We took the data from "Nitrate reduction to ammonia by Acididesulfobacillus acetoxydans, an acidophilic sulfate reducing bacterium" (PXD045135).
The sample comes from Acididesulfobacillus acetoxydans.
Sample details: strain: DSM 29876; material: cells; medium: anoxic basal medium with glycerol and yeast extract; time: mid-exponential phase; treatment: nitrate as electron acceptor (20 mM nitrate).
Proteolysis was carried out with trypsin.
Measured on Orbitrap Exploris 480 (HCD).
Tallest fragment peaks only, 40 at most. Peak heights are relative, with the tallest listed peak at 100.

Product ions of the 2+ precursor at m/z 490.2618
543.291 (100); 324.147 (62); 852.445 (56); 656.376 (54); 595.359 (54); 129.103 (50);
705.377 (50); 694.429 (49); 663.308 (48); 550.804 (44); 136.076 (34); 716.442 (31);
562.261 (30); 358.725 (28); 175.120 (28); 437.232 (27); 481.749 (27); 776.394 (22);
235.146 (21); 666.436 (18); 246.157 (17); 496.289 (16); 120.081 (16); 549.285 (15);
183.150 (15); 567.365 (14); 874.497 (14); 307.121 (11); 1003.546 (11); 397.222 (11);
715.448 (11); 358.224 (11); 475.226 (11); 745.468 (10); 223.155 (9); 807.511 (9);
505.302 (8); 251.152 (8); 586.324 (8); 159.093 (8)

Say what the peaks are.
y1 = 175.120 | y2 = 246.157 | y5 = 543.291 | y6 = 656.376 | y7²⁺ = 397.222 | b2 = 324.147 | b3 = 437.232 | prec-NH3²⁺ = 481.749 | immonium W = 159.093

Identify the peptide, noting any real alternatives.
WHIPAEAR
P(correct): 99%
Probably mixed in: ERPLVVLTSNGER, charge 3, m/z 490.61; its peaks: y4 = 475.226 | b4 = 496.289 | y5 = 562.261 | b5 = 595.359 | y6 = 663.308 | b6 = 694.429 | y7 = 776.394 | b7 = 807.511